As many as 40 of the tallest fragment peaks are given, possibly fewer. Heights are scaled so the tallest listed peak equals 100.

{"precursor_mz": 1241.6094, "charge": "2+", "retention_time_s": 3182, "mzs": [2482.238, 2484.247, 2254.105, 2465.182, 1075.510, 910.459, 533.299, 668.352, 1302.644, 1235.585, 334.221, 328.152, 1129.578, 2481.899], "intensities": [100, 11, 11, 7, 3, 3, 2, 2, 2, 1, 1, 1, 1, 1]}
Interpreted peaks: 533.299 is y5; 910.459 is y8 +DVY; 668.352 is b6; 2482.238 is precursor
Peptide candidates:
1. INPTELENYNLSALDVYEAVSK [uncertain, 60%]
Observed mass: 2481.204 Da

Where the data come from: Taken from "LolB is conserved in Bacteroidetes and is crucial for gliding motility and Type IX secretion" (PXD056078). The biological source of the sample is Flavobacterium johnsoniae. Proteins were proteolysed with trypsin. Data were collected on timsTOF Pro.